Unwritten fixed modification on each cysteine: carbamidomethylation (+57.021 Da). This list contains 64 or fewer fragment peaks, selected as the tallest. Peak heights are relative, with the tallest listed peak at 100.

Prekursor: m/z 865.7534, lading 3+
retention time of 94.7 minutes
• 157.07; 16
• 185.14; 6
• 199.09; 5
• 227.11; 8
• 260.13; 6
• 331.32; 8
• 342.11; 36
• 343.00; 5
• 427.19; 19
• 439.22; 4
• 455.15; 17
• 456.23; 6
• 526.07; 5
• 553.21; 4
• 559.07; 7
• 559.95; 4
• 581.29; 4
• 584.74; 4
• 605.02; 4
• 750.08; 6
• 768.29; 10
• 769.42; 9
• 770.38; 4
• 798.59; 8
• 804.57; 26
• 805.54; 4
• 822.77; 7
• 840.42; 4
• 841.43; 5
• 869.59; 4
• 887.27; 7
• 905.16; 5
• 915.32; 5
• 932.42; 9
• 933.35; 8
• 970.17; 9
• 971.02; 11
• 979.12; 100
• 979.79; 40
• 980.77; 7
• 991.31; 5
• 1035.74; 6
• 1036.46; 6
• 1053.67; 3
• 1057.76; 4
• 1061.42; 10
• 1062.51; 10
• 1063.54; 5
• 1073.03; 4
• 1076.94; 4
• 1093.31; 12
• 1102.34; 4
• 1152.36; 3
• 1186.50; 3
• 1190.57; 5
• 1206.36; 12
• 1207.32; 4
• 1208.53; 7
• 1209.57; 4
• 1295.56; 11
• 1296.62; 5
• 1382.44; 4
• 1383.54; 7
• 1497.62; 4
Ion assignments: 979.12 (y17^2), 804.57 (y21^3), 427.19 (y4-NH3), 157.07 (a2), 1206.36 (y21^2), 1093.31 (y19^2), 1295.56 (y11), 768.29 (b14^2), 1061.42 (y9), 970.17 (y17-H2O^2), 932.42 (y8), 769.42 (y7), 1208.53 (y10), 185.14 (b2), 260.13 (y2), 1296.62 (y11 isotope), 1190.57 (y10-H2O), 526.07 (b5), 581.29 (y5), 1209.57 (y10 isotope), 770.38 (y7 isotope)
Proposed sequence: AIPEDIPSEFNSSFEYGMHLALK
Assignment confidence: near certain
Mods: none
Calculated monoisotopic mass: 2594.2363 Da
Error: +0.8 ppm
Backbone bonds with an ion: 11 of 22
Protein match: Transporter gate domain protein (HMPREF0389_01350, D6GTB2)
Location: 289-311
Taxon: Filifactor alocis
Observed mass: 2594.238 Da
Residues whose order the peaks leave open: A1-I2, P3-E4, P7-S12, G17-M18, H19-A21, L22-K23

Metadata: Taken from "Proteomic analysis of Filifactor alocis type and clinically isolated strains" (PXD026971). The biological material was derived from Filifactor alocis. The sample: material: cells; medium: fastidious anaerobe agar; time: 3 days; extract: tryptic digest (PreOmics iST). Protease for the digest: trypsin. Spectra from Orbitrap Fusion, fragmentation method HCD. The fragment scans are low resolution (about ±0.5 m/z).